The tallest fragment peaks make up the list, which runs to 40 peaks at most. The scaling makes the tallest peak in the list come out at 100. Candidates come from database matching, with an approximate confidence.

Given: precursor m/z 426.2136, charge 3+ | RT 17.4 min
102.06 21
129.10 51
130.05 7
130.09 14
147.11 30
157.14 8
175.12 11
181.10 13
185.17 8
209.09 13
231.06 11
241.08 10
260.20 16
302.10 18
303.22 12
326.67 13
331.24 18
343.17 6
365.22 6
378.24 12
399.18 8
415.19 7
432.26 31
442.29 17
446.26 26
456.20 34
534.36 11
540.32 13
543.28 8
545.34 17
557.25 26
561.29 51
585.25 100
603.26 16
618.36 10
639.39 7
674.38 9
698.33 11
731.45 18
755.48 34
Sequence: EMRGELDDALK [99%]
Mods: none; Elemental formula: C52H89N15O20S; Share of listed intensity explained: 64%; From protein: Alanine--tRNA ligase (alaS, A0A4P6HHZ8); Precursor neutral mass: 1275.619 Da; Order not shown by the fragments: E1-E5
Labelled peaks: {"102.06": "a1", "129.10": "y1-H2O", "130.09": "y1-NH3", "147.11": "y1", "231.06": "internal DD", "260.20": "y2", "302.10": "internal DDA", "331.24": "y3", "343.17": "internal RGE", "399.18": "b3-H2O", "415.19": "internal GELD", "446.26": "y4", "456.20": "b4-H2O", "543.28": "y5-H2O", "557.25": "b10-NH3 2+", "561.29": "y5", "585.25": "b5-H2O", "603.26": "b5", "674.38": "y6", "698.33": "b6-H2O"}

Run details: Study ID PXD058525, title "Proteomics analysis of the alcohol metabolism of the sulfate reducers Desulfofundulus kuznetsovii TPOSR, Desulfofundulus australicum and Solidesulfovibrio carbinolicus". The sample: material: cells; genotype: wild type; treatment: electron donor: ethanol; dose: 20 mM; medium: sulfate basal medium with cobalt and vitamin B12; time: mid-exponential phase. The digest was prepared with trypsin. Measured on Orbitrap Exploris 480 (HCD).